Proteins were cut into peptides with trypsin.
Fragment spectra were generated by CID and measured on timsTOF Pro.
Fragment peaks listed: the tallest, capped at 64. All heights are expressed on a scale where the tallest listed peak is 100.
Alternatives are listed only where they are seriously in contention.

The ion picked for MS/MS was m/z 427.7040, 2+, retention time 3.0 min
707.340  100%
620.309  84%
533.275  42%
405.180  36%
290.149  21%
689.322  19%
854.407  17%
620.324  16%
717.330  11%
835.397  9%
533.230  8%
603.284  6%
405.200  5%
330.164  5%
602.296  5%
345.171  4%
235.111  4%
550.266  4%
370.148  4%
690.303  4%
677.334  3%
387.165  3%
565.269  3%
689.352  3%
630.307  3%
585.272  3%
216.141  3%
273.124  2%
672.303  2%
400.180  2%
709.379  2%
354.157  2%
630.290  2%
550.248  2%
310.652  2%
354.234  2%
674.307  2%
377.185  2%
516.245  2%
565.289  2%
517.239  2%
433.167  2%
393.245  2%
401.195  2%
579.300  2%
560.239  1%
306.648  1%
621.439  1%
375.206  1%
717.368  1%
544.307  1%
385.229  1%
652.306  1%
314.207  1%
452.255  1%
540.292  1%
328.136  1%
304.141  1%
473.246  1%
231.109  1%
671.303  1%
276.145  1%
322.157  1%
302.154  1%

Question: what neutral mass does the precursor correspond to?
Multiplying (m/z − 1.00728) by 2 gives a neutral mass of 853.393 Da.

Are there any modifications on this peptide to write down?
None.

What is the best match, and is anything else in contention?
1. FSSKDDR | confident, 99%

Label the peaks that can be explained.
y2 at 290.15 | y3 at 405.18 | y4 at 533.28 | y5 at 620.31 | y6 at 707.34 | b2 at 235.11 | b5 at 565.27 | y2-NH3 at 273.12 | y3-H2O at 387.17 | y4-NH3 at 516.25 | y5-H2O at 602.30 | y5-NH3 at 603.28 | y6-H2O++ at 345.17 | precursor at 854.41

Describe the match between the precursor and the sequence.
Theoretical m/z = 427.7038, thus error = +0.5 ppm.

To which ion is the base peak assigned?
m/z 707.340 is assigned as y6, that is, the last 6 residues (SSKDDR), charge 1+.

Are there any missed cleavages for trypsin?
1 missed, following K4.

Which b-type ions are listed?
b2 and b5.